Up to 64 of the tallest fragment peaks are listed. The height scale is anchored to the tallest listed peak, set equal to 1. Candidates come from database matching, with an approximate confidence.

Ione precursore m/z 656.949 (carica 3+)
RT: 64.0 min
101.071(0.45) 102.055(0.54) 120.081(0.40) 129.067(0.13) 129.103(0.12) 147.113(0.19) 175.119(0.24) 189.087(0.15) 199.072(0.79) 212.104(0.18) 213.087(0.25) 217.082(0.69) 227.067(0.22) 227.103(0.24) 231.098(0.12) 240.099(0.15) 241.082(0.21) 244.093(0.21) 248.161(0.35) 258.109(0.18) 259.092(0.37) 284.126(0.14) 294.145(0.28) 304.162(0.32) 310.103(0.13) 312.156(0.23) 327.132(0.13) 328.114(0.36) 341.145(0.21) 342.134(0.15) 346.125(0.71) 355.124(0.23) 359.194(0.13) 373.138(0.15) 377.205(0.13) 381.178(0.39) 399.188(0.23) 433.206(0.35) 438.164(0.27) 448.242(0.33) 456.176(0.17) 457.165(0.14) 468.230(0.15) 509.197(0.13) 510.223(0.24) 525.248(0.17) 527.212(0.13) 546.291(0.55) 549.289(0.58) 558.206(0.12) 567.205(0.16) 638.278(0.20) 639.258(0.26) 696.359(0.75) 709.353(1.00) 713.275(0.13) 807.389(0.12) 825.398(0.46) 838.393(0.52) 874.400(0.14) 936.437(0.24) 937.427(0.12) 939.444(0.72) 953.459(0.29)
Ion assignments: immonium Q (101.071), immonium E (102.055), immonium F (120.081), y1-H2O (129.103), y1 (147.113), b3 (212.104), y2 (248.161), int. GPE (284.126), b4 (341.145), y3-H2O (359.194), y3 (377.205), y4 (448.242), y8-H2O++ (468.230), b6-H2O (509.197), b6 (527.212), y5 (549.289), y6 (696.359), b8 (713.275), y7-H2O (807.389), y7 (825.398), y8-NH3 (936.437), y8 (953.459)
Rank 1: GGPEGEDASSEQEFTAETK
Conf.: 99%
Mods: none
Elemental formula: C80H121N21O37
Explained intensity: 33%
Cleavages seen: 12 of 18
Source protein: RNA binding motif protein 6 (RBM6, A0A1D5PAD2)
Residues: 595-613
Protein's organism: Gallus gallus
Precursor neutral mass: 1967.825 Da
Order not fixed by the main ion series: G1-P3, G5-E6, D7-A8, S9-E11
Likely interfering peptide: EDQTEYLEER, 2+, precursor 656.29. Ions: y1 (175.119), y2 (304.162), b3 (373.138), y3 (433.206), y4 (546.291), y5 (709.353), y6 (838.393), y7 (939.444)

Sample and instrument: Recorded for this sample: organism: Gallus gallus; fraction: high-pH fraction 7. The digest was prepared with trypsin. Fragmentation was carried out by HCD, with Q Exactive as the instrument.